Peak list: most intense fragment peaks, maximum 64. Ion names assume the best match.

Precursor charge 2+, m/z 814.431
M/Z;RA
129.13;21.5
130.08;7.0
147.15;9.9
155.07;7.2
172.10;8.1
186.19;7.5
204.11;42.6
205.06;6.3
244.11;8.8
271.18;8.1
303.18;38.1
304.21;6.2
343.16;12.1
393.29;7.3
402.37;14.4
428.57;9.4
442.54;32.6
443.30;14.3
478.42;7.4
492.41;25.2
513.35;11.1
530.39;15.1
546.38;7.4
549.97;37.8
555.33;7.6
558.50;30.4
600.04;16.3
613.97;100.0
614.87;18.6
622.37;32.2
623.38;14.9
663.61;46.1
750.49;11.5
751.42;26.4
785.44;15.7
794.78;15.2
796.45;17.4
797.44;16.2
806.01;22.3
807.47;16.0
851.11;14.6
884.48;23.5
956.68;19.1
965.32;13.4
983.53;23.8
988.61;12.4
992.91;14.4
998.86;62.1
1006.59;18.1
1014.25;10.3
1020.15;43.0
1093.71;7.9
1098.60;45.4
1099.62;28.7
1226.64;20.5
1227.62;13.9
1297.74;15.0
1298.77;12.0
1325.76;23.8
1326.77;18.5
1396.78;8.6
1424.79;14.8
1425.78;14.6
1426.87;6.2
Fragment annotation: 147.15 is y1, 204.11 is y2, 303.18 is y3, 402.37 is y4, 530.39 is y5, 1006.59 is y9, 271.18 is b3, 622.37 is b6, 785.44 is b7, 393.29 is b7(2+), 884.48 is b8, 983.53 is b9, 492.41 is b9(2+), 1098.60 is b10, 549.97 is b10(2+), 1226.64 is b11, 613.97 is b11(2+), 1325.76 is b12, 663.61 is b12(2+), 1424.79 is b13, 129.13 is y1-H2O, 186.19 is y2-H2O, 513.35 is y5-NH3, 988.61 is y9-H2O, 1297.74 is a12, 1396.78 is a13, 623.38 is b6 iso1, 1099.62 is b10 iso1, 1227.62 is b11 iso1, 1326.77 is b12 iso1, 1425.78 is b13 iso1
Match: GGRHVDYVVDQVVGK (confidence 99%)
Molecular formula: C71H114N22O22; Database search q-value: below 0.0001; Protein: DNA topoisomerase 2-beta (TOP2B, Q02880); Taxon: Homo sapiens; Order not fixed by the main ion series: G1-R3, H4-D6

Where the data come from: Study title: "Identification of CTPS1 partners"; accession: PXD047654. The specimen is from Homo sapiens. The sample: strain: HEK293T; material: cells; extract: GFP-Trap immunoprecipitate, on-bead tryptic digest. The proteins were cleaved with trypsin. Mass spectrometer Orbitrap Fusion, fragmentation HCD. Fragment m/z values are accurate only to about 0.5.